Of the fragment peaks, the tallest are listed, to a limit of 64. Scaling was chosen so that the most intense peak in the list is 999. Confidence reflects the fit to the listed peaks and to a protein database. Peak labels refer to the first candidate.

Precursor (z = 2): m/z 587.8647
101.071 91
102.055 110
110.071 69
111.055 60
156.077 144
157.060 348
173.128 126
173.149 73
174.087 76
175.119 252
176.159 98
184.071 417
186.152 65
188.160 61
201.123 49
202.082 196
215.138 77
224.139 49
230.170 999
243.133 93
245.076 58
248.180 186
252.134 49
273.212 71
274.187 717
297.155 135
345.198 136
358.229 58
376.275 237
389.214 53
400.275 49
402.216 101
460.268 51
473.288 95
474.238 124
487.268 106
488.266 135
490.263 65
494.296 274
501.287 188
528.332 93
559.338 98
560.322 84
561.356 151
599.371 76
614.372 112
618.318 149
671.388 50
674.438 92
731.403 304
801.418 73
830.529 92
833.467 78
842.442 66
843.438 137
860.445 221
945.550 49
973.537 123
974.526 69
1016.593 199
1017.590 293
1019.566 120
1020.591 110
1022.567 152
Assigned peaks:
mz,ion
376.28,y1
561.36,y3
674.44,y4
830.53,y6
345.20,b1
402.22,b2
501.29,b3
614.37,b4
671.39,b5
473.29,a3
101.07,imm. Q
230.17,intact tag
Assignment: [TMT6plex]-DGVIGQK[TMT6plex]
Confidence: 0.85
Runners-up: something unlisted, 0.15
Modifications: a TMT 6/10/11-plex tag on the N-terminus and a TMT 6/10/11-plex tag on K7 | Calculated monoisotopic mass: 1173.7123 Da | Error: +2.2 ppm | Matched intensity: 25% | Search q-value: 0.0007 | Residues the ladder does not order: none

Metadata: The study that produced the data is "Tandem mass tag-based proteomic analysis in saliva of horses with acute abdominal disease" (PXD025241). Sampled organism(s): Equus caballus. The sample: material: saliva; mixed conditions: acute abdominal disease and healthy horses with pooled internal standard. The proteins had been digested by trypsin. MS instrument: Q Exactive Plus.